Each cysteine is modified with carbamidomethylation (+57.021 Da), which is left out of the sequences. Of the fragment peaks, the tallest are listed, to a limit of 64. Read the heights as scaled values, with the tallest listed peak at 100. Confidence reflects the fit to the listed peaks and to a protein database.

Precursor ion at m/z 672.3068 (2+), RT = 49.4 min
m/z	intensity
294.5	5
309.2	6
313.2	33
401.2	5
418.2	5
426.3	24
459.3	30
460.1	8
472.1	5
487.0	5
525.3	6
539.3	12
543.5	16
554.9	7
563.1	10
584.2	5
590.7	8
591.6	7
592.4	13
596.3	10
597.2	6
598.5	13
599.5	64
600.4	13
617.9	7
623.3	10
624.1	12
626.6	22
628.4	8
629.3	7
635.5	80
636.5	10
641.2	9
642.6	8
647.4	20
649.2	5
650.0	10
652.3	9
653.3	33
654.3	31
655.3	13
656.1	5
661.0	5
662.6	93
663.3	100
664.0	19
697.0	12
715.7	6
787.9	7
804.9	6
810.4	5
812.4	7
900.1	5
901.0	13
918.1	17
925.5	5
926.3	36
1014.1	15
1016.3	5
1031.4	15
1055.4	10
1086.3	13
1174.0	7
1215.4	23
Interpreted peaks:
mz,ion
313.2,y2
426.3,y3
539.3,y4
543.5,y8^2
592.4,y9^2
652.3,y5
663.3,p-H2O^2
812.4,y6
900.1,b7-H2O
918.1,b7
926.3,y7
1031.4,b8
1086.3,y8
Possible sequences:
* CPCNCLLICK(+6) [0.99]
Modifications: a heavy SILAC label on K10
Chemical formula: C47[13C]6H92N16O16S4
Error: +2.2 ppm
Residues whose order the peaks leave open: C9-K10

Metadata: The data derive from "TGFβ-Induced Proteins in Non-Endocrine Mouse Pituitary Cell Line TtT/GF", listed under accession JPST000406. Sampled organism(s): Mus musculus. Conditions of this sample: strain: TtT/GF; material: cultured cells; silac mix: vehicle (light) and SB431542 TGFβ receptor I inhibitor (heavy); fraction: fraction 19. Cleaved with trypsin. The mass spectrometer was LTQ Orbitrap. Fragment masses are of low resolution, good to about 0.5 m/z.